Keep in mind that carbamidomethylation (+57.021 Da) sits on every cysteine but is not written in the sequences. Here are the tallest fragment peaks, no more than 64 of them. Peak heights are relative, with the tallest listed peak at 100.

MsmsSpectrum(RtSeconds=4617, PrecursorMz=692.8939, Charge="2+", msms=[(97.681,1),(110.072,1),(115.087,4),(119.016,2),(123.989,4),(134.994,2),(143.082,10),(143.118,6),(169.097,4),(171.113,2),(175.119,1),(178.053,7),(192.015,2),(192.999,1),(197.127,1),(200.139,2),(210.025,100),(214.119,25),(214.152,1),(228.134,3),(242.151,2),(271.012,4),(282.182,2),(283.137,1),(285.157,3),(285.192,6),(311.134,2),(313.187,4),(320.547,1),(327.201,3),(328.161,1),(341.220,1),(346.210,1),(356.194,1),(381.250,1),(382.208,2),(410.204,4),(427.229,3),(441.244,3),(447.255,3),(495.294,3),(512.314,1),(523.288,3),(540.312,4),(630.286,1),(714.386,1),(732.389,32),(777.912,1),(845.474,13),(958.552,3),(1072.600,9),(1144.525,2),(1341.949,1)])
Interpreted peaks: {"346.21": "y4", "447.26": "y5 +T", "732.39": "y8 +PST", "845.47": "y9 +I", "958.55": "y10 +I", "1072.60": "y11 +N", "143.08": "b2 +AA", "214.12": "b3 +A", "313.19": "b4 +V", "427.23": "b5 +N", "540.31": "b6 +I", "200.14": "y2-H2O", "410.20": "b5-NH3", "523.29": "b6-NH3", "115.09": "a2", "285.19": "a4", "242.15": "int. AAV", "285.16": "int. AVN", "327.20": "int. VNI", "341.22": "int. NII", "356.19": "int. AAVN"}
Leading candidate: AAAVNIIPSTTGAAK
Confidence: very strong
Could also be: none
Modifications: none
Monoisotopic mass: 1383.7722 Da
Precursor error: +0.8 ppm
Cleavages seen: 8 of 14
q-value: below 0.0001

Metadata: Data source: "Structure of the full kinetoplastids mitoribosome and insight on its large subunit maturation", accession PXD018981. The study's record names Leishmania tarentolae and Trypanosoma cruzi cruzi. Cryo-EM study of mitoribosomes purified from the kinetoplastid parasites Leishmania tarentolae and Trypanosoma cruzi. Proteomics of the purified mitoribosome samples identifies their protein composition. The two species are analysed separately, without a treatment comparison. Enzymatic digestion was performed using trypsin. Spectra were acquired on Q Exactive.